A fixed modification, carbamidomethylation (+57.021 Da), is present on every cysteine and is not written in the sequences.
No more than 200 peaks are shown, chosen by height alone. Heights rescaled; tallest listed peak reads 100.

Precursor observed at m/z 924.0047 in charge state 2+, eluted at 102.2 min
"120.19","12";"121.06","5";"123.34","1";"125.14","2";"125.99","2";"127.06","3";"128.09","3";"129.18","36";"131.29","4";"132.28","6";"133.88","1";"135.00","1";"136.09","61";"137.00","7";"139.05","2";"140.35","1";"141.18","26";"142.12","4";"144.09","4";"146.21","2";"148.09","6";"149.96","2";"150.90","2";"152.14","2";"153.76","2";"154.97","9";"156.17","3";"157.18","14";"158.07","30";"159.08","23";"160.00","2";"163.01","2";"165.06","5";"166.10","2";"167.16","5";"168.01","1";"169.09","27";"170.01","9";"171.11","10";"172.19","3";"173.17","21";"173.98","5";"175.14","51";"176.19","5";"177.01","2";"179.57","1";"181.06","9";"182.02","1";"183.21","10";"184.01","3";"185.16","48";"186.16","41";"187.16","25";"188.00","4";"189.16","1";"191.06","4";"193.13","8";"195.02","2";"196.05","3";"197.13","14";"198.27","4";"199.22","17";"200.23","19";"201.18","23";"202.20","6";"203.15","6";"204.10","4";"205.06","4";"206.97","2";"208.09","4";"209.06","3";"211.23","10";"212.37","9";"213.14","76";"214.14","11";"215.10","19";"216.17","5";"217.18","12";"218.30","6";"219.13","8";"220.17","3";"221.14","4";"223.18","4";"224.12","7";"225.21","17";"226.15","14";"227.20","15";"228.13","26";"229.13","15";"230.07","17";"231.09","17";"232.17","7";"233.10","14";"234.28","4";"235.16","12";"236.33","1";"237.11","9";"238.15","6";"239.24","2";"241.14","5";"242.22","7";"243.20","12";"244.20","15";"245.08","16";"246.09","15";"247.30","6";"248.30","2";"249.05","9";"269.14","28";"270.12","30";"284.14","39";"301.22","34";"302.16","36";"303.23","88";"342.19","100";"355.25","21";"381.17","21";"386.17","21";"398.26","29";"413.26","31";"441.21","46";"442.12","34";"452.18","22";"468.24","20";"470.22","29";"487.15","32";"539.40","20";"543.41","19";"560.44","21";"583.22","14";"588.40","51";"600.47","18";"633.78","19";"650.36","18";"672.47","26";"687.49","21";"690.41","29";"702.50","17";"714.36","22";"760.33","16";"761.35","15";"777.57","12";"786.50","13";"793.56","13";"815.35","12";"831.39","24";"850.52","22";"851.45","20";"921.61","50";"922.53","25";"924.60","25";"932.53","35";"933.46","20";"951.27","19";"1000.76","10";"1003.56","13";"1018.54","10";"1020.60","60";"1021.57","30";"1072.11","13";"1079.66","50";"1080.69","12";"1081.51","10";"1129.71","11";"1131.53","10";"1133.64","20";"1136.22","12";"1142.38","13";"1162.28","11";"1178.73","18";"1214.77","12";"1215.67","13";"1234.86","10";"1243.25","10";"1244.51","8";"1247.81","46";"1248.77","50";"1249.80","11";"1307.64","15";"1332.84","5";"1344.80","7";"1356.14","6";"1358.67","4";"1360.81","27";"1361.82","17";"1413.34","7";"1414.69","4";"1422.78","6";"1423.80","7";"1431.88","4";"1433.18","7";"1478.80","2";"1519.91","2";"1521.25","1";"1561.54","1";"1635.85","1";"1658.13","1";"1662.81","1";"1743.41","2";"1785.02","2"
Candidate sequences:
#1 NATEAINLVAYVLGDKR 0.99
Modified residues: none
Formula: C81H135N23O26
Intensity explained: 29%
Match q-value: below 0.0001
Organism: Mycolicibacterium smegmatis
Residues the ladder does not order: N1-E4, L13-D15
Annotated peaks: y1 (175.14); y2 (303.23); y5 (588.40); y6 (687.49); y7 (850.52); y8 (921.61); y9 (1020.60); y10 (1133.64); y11 (1247.81); y12 (1360.81); y13 (1431.88); b5 (487.15); b6 (600.47); b7 (714.36); y1-H2O (157.18); y9-NH3 (1003.56); b2-NH3 (169.09); b3-H2O (269.14); b3-NH3 (270.12); b4-H2O (398.26); b5-NH3 (470.22); b6-NH3 (583.22); a13 (1344.80); a2 or y1-NH3 (158.07); immonium Y (136.09); y8 M+1 (922.53); y9 M+1 (1021.57); y12 M+1 (1361.82)

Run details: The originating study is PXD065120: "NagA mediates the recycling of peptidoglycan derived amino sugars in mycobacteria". Sample from Mycolicibacterium smegmatis. Sample details: material: whole cells; medium: Middlebrook 7H9; time: mid-exponential phase (OD600 0.8); genotype: wild type. The proteins were cleaved with trypsin. The experiment used Orbitrap Fusion as its mass spectrometer. Fragment masses are of low resolution, good to about 0.5 m/z.